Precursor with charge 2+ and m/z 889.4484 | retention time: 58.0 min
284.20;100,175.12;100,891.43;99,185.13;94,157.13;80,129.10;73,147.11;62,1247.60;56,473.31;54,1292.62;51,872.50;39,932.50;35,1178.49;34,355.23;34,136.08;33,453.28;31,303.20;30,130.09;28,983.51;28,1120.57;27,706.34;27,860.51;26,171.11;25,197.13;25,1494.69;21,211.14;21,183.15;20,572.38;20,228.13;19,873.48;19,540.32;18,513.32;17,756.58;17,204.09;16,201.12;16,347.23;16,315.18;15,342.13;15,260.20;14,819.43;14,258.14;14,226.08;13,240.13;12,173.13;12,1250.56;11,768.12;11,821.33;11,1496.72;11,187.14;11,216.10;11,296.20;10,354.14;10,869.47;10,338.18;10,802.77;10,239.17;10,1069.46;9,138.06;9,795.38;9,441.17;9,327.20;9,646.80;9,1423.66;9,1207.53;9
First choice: AIVAMGDHNC[Carbamidomethyl]HVGLGVK
Reliability: confident, 99%
Elemental formula: C75H124N24O22S2; Precursor error: +3.3 ppm; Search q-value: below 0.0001; Protein: Small ribosomal subunit protein uS5 (G4VH46); Residues: 107-123; Species: Schistosoma mansoni; Order taken from the database: A1-I2, G6-D7, G13-L14, G15-V16
Fragment ions:
mz,ion
147.11,y1
303.20,y3
473.31,y5
572.38,y6
869.47,y8
983.51,y9
1120.57,y10
1292.62,y12
646.80,y12^2+
1423.66,y13
1494.69,y14
185.13,b2
284.20,b3
355.23,b4
795.38,b8
1069.46,b10
129.10,y1-H2O
130.09,y1-NH3
891.43,b9-H2O
157.13,a2
171.11,VA internal
228.13,GLG internal
327.20,VGLG internal

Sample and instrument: The sample was sourced from Schistosoma mansoni. Digested with trypsin.